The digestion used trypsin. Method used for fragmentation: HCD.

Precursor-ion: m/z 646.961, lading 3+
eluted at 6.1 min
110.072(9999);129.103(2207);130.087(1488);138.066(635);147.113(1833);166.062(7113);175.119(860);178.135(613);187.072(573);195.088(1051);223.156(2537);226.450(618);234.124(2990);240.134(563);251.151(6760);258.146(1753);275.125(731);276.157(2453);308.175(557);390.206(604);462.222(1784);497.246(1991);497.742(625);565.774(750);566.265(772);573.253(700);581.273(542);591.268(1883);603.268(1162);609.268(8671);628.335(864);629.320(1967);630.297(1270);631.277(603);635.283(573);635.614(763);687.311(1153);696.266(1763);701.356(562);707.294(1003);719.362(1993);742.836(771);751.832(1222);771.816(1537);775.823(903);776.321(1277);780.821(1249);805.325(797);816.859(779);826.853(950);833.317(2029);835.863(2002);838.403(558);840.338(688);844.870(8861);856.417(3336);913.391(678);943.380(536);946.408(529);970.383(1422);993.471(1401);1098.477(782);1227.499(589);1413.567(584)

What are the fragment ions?
y_1+ 147.113, y_2+ 276.157, y_4+ 462.222, y_5+ 591.268, y_6+ 719.362, y_7+ 856.417, y_8+ 993.471, y_8++ 497.246, y_9++ 565.774, y_10++ 630.297, y_12++ 687.311, y_13++ 751.832, y_15++ 844.870, y_16++ 913.391, y_16+++ 609.268, b_2+ 251.151, b_3+ 308.175, b_5+ 566.265, b_9+ 946.408, y_1-H2O+ 129.103, y_1-NH3+ 130.087, y_2-H2O+ 258.146, y_5-H2O+ 573.253, y_6-H2O+ 701.356, y_7-H2O+ 838.403, y_13-H2O++ 742.836, y_15-H2O++ 835.863, a_2+ 223.156, int. GE 187.072, int. HG 195.088, int. HH 275.125, Imm-H 110.072

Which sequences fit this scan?
#1 IHGEEGGEHHHKEGEEK [0.99]